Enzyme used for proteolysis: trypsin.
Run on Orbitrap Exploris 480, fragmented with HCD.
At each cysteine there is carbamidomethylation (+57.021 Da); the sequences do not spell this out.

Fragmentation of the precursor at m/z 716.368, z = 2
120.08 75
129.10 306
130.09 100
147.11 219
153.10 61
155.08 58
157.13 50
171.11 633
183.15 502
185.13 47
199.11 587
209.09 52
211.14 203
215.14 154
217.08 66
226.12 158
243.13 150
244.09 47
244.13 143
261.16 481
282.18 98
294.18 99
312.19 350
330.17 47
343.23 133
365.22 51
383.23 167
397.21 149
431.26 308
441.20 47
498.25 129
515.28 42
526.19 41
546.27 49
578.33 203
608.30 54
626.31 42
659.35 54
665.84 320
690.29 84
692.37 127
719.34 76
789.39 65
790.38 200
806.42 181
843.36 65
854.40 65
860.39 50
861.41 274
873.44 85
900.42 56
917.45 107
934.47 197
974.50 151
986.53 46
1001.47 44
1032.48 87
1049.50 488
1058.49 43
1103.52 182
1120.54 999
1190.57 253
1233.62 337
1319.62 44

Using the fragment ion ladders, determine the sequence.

In neutral form, the 2+ precursor at m/z 716.368 has a mass of 1430.721 Da.

y ladder, starting at 19.018 for water plus a proton, read from the C-terminus:
y1 147.11: +128.09 = K
y2 261.16: +114.05 = N
y4 431.26: +170.10 = a gap that fits A + V, or G + L/I (order open)
y5 578.33: +147.07 = F
y6 692.37: +114.04 = N
y7 806.42: +114.05 = N
y8 934.47: +128.05 = Q
y9 1049.50: +115.03 = D
y10 1120.54: +71.04 = A
y11 1233.62: +113.08 = L/I
Last y ion to MH+: 198.11 = a gap that fits P + T (order open)

The b ladder begins at 1.007 (a proton) and is read from the N-terminus:
b2 199.11: +198.10 = a gap that fits P + T (order open)
b3 312.19: +113.08 = L/I
b4 383.23: +71.04 = A
b5 498.25: +115.02 = D
b6 626.31: +128.06 = Q
b8 854.40: +228.09 = a gap that fits M + P, or N + N (order open)
b9 1001.47: +147.07 = F
b10 1058.49: +57.02 = G
The last b ion falls 355.23 short of MH+ minus water, which corresponds to a gap, not read here

Between the cleavages of b 1058.49 and y 261.16, by the precursor mass: 113.09 = L/I

That gives (198.10 Da)LADQNNFGLNK; these steps do not settle the rest. L is written for L/I.

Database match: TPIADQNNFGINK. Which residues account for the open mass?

- TP: calculated 198.100, observed 198.10
Whole peptide: calculated 1430.715 Da, measured 1430.721.

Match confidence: very strong, 99%
Ion assignments: 120.08 [Imm-F], 129.10 [y1-18], 130.09 [y1-17], 147.11 [y1], 157.13 [internal IA-28], 171.11 [a2], 183.15 [internal PI-28], 185.13 [internal IA], 199.11 [b2], 211.14 [internal PI], 244.09 [internal DQ], 244.13 [y2-17], 261.16 [y2], 282.18 [internal PIA], 294.18 [b3-18], 312.19 [b3], 365.22 [b4-18], 383.23 [b4], 397.21 [internal PIAD], 431.26 [y4], 498.25 [b5], 578.33 [y5], 608.30 [b6-18], 626.31 [b6], 665.84 [y12^2], 692.37 [y6], 789.39 [y7-17], 806.42 [y7], 854.40 [b8], 917.45 [y8-17], 934.47 [y8], 1001.47 [b9], 1032.48 [y9-17], 1049.50 [y9], 1058.49 [b10], 1120.54 [y10], 1233.62 [y11]